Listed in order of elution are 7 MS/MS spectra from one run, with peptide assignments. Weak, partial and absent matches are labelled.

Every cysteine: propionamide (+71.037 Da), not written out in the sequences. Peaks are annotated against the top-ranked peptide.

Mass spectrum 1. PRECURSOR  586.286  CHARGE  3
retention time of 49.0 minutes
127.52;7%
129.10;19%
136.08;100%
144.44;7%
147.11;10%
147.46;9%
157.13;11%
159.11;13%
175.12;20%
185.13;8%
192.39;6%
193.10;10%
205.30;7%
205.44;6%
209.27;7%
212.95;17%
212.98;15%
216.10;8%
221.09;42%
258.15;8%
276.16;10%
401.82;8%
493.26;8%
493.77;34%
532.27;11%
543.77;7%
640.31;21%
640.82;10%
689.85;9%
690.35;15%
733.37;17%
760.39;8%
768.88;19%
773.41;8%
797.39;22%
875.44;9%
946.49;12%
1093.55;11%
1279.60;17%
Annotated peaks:
147.11,y1 +K
276.16,y2 +Q(deam)
946.49,y8
1093.55,y9 +F
640.31,y11++ +GE
689.85,y12++ +V
733.37,y13++ +S
768.88,y14++ +A
797.39,y15++ +G
221.09,b2 +YG
129.10,y1-H2O
258.15,y2-H2O
193.10,a2
216.10,GAS internal
136.08,immonium Y
690.35,y12++ 13C
Candidates: {"YGASVGEFADKLNEQ(deam)K": "80%", "YGASVGEFADKLN(deam)EQK": "20%"}

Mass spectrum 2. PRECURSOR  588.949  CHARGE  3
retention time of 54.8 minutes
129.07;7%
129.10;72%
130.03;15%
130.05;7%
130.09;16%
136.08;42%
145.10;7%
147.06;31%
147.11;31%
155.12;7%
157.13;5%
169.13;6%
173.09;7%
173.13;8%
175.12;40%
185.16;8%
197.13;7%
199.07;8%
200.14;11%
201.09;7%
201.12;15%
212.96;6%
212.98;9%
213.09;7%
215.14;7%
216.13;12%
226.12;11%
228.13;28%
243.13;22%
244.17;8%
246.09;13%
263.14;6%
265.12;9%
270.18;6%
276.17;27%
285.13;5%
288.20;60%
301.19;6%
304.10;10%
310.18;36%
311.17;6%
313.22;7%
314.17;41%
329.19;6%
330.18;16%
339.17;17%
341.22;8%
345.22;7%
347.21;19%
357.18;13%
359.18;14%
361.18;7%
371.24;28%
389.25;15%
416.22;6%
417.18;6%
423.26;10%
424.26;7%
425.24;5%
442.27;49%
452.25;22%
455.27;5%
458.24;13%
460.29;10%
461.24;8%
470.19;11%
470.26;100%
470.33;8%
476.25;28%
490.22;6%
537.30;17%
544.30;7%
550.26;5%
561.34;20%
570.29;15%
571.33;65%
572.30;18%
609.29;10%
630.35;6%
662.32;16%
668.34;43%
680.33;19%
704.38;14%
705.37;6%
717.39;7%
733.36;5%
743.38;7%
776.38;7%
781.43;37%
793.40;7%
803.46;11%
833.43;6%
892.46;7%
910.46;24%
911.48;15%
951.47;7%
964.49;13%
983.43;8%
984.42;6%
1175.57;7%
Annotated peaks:
147.11,y1 +K
310.18,y2 +Y
423.26,y3 +I
537.30,y4 +N
668.34,y5 +M
781.43,y6 +L
910.46,y7 +E
216.13,b2 +SK
173.09,b3++ +E
609.29,b5 +YT
680.33,b6 +A
129.10,y1-H2O
130.09,y1-NH3
892.46,y7-H2O
662.32,b6-H2O
359.18,LMN internal
417.18,CEL internal
136.08,immonium Y
Candidates: {"SKEYTACELMNIYK at M+1": "99%"}

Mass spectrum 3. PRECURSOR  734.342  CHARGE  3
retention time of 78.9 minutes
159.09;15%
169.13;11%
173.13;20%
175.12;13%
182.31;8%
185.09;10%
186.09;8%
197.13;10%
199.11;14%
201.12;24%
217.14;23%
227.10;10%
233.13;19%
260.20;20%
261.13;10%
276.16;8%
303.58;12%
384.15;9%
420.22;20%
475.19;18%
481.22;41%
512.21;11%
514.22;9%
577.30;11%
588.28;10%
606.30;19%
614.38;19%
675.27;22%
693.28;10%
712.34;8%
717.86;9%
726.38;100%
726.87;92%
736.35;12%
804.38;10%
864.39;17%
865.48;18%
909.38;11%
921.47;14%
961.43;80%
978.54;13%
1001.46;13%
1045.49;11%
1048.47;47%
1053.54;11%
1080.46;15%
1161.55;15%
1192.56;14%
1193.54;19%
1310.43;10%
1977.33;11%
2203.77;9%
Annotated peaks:
175.12,y1 +R
420.22,y4 +GTS
606.30,y5 +W
864.39,y7 +EE
961.43,y8 +P
481.22,y8++
1048.47,y9 +S
1161.55,y10 +I
693.28,b6
384.15,b4-H2O
512.21,b5-H2O
675.27,b6-H2O
909.38,b8-H2O
159.09,immonium W
Candidates: {"ESGQQYFSIISPEEWGTSR": "90%"}

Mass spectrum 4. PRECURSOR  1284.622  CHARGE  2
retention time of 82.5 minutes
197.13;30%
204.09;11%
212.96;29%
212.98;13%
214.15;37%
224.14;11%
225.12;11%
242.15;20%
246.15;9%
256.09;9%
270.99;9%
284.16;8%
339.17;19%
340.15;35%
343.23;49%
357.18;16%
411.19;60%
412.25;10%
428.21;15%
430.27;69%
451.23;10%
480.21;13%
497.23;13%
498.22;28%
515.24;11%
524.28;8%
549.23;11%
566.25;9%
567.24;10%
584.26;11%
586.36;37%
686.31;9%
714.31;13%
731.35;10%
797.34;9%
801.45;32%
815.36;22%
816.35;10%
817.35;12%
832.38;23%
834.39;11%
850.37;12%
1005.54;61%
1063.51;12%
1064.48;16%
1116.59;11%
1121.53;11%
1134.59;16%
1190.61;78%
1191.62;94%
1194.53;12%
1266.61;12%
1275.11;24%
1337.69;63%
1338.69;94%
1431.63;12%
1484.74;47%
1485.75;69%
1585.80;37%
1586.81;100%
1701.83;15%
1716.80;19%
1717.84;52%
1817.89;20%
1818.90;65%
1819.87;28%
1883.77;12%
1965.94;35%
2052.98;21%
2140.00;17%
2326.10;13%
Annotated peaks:
343.23,y3 +PVK
430.27,y4 +S
586.36,y6 +GV
801.45,y8 +SQ
1005.54,y10 +GF
1190.61,y12 +GQ
1337.69,y13 +F
1484.74,y14 +F
1585.80,y15 +T
1817.89,y17 +TM
242.15,b2 +QI
357.18,b3 +D
428.21,b4 +A
515.24,b5 +S
412.25,y4-H2O
224.14,b2-H2O
225.12,b2-NH3
339.17,b3-H2O
340.15,b3-NH3
411.19,b4-NH3
497.23,b5-H2O
498.22,b5-NH3
584.26,b6-H2O
832.38,b8-H2O
1064.48,b10-H2O
214.15,a2
1275.11,p-NH3++
197.13,PV internal
284.16,VSP internal
1191.62,y12 13C
1338.69,y13 13C
1485.75,y14 13C
1586.81,y15 13C
1818.90,y17 13C
Candidates: {"QIDASSFTMTFFGQGFSQGVSPVK at M+2": "95%"}

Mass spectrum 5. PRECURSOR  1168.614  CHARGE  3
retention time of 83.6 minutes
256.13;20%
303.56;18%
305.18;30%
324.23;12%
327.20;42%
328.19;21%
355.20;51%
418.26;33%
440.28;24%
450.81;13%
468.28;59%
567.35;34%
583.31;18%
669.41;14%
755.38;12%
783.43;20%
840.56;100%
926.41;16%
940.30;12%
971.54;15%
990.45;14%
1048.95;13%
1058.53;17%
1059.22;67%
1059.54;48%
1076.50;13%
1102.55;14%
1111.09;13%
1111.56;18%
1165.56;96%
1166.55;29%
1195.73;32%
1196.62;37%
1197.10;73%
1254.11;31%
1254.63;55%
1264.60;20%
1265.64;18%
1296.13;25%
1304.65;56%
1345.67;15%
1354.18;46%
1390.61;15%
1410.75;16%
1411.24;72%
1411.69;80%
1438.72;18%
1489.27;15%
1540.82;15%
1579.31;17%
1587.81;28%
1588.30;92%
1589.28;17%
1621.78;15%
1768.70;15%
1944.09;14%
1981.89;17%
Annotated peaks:
305.18,y3 +GTK
418.26,y4 +I
840.56,y8
1195.73,y11 +NQI
971.54,y17++
1196.62,y21++
1254.11,y22++ +N(deam)
1304.65,y23++ +T
1354.18,y24++ +V
1410.75,y25++ +L
1587.81,y29++
328.19,b3 +DLV
583.31,b6 +PTG
1296.13,y23-NH3++
1345.67,y24-NH3++
1579.31,y29-NH3++
1265.64,b13-NH3
256.13,PTG internal
324.23,IPL internal
355.20,VPTG internal
468.28,PTGVL internal
567.35,PTGVLV internal
1411.24,y25++ 13C
1588.30,y29++ 13C
Candidates: {"DLVPTGVLVTN(deam)GDYDREQFADNQIPLLVIGTK at M+2": "75%", "DLVPTGVLVTNGDYDREQFADN(deam)QIPLLVIGTK at M+2": "5%", "DLVPTGVLVTNGDYDREQ(deam)FADNQIPLLVIGTK at M+2": "5%"}

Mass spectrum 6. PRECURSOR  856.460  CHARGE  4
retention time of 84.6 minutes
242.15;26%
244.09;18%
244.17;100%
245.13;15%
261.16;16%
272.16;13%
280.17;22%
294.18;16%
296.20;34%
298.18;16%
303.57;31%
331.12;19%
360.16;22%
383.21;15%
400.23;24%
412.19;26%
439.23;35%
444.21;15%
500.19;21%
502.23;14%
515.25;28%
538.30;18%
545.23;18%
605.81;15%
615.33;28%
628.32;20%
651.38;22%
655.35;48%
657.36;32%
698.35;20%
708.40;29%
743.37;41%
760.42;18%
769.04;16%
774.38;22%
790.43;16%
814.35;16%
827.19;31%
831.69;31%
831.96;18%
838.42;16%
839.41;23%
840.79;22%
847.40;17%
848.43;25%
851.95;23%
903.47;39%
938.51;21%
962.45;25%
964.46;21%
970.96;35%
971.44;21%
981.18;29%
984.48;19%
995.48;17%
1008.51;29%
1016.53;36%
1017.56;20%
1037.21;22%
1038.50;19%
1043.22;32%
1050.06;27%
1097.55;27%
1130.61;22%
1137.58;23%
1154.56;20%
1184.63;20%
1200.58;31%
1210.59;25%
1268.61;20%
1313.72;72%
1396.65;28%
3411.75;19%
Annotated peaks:
244.17,y2 +PK
655.35,y5 +PWQ
903.47,y7 +TF
1313.72,y11
657.36,y11++
1050.06,y18++
296.20,b3 +VPV
1137.58,b20-H2O++
280.17,SPI-H2O internal
298.18,SPI internal
383.21,PVW internal
412.19,PWQ internal
Candidates: {"VPVWNQQEVEIHSPITLHPSILTFPWQPK at M+2": "50%", "VPVWN(deam)QQEVEIHSPITLHPSILTFPWQPK at M+1": "5%", "other": "45%"}

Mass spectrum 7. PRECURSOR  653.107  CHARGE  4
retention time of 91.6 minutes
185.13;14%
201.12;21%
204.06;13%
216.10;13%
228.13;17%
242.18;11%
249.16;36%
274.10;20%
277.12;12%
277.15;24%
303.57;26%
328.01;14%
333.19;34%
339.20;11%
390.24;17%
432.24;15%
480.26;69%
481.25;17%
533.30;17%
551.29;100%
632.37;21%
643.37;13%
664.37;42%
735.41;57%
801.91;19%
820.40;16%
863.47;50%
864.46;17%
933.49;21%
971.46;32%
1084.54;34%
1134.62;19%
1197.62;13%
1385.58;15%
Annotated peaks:
333.19,y3 +GTR
480.26,y4 +F
551.29,y5 +A
664.37,y6 +I
735.41,y7 +A
863.47,y8 +Q
432.24,y8++
1134.62,y11 +ATV
201.12,b2 +LS
971.46,b9
1084.54,b10 +I
1197.62,b11 +L
185.13,LA internal
216.10,SQ internal
228.13,VQ internal
249.16,LY-CO internal
277.15,LY internal
390.24,ILY internal
Candidates: {"LSQDLDDLAILYLATVQAIAFGTR at M+2": "90%"}

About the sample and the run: Species of origin: Bos taurus. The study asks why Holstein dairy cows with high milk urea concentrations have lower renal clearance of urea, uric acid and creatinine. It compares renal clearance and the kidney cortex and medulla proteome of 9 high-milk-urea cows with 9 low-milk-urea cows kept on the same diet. Experimental condition: strain: German Holstein; material: kidney cortex and medulla; medium: total mixed ration, 15% crude protein. Protease: trypsin. Spectrometer: Q Exactive HF.